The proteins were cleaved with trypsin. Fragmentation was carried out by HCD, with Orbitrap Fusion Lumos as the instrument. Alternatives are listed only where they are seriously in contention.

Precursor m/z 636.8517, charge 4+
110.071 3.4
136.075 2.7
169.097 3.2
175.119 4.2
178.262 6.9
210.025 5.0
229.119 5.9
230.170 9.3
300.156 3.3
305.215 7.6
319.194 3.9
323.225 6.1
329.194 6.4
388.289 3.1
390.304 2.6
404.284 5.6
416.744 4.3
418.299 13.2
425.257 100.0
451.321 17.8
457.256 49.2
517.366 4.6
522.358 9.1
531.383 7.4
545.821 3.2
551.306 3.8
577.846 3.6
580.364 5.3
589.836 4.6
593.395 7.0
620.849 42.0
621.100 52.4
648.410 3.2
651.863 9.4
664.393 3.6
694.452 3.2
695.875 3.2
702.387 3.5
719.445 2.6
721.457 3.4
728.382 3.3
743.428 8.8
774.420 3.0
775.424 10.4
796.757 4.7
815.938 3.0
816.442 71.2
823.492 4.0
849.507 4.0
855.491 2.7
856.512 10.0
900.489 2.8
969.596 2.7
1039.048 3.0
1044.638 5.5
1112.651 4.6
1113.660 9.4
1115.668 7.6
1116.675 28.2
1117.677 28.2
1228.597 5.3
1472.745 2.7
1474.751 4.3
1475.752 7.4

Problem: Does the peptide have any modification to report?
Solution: Yes. Modification entry: a TMTpro tag on the N-terminus and oxidation on M16.

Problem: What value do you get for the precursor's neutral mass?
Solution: With 1.00728 as the proton mass, (m/z − 1.00728) × 4 = 2543.378 Da.

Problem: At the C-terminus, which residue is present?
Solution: Arginine [R].

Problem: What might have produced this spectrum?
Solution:
* [+304.2071]-VLMATNRPDTLDPALM[+15.9949]RPGR (99%)

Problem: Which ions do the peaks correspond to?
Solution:
y1 175.119
intact tag 305.215
y3 329.194
b1 404.284
y8-CH4SO++ 425.257
y8++ 457.256
b2 517.366
b7++ 545.821
prec-CH4SO++++ 620.849
prec-CH4SO++++ isotope 621.100
b3 648.410
b9++ 651.863
b10++ 702.387
b4 719.445
y6-NH3 728.382
y8-CH4SO 849.507
b14++ 900.489

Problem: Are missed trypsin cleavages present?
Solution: Count: 0.

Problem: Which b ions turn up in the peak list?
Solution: b1, b2, b3, b4, b7, b9, b10 and b14.

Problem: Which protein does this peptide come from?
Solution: 26S proteasome regulatory subunit 7 (Psmc2, P46471), residues 317 to 336.